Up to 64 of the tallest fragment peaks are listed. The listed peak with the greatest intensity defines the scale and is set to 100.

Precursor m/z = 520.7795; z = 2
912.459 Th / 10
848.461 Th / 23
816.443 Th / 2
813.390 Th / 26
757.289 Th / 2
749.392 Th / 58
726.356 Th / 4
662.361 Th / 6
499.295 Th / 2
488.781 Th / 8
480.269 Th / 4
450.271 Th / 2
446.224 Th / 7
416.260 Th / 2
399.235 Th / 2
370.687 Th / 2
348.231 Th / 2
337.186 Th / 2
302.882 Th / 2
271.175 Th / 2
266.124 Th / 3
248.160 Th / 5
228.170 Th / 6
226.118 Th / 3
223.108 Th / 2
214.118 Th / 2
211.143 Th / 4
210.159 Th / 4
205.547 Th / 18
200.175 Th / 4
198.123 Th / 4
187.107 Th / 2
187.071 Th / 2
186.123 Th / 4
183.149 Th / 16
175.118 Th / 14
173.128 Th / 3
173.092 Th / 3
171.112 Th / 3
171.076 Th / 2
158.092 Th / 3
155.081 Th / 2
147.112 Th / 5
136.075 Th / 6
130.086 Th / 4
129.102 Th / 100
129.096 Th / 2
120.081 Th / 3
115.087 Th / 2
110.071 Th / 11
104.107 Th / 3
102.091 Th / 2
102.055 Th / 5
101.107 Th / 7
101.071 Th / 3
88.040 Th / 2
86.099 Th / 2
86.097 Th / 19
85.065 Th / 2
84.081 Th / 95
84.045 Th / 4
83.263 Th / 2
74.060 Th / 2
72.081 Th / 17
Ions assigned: imm. V (72.081) | imm. Q-NH3 (84.045) | imm. K-NH3 (84.081) | imm. L/I (86.097) | imm. Q (101.071) | a1 (101.107) | imm. Y (136.075) | y1-NH3 (158.092) | y1 (175.118) | a2 (200.175) | b2-H2O (210.159) | b2-NH3 (211.143) | b2 (228.170) | y2-NH3 (271.175) | y3-NH3 (399.235) | y3 (416.260) | precursor-CH4SO^2+ (488.781) | y4-CH4SO (499.295) | y5-CH4SO (662.361) | y5 (726.356) | y6-CH4SO (749.392) | y6 (813.390) | y7-CH4SO (848.461) | y7 (912.459)
Best candidate: KVSYM(+15.99)QLR [almost certain]
Elemental formula: C45H77N13O13S; Explained intensity: 57%; Measured neutral mass: 1039.544 Da; Order taken from the database: Y4-M5, Q6-L7

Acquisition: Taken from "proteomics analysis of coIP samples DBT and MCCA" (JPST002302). The origin of the sample is Mus musculus. The sample: genotype: wild type; treatment: anti-MCCA antibody pull-down. Protein cleavage by trypsin. Tandem mass spectra were obtained on Q Exactive by means of HCD fragmentation.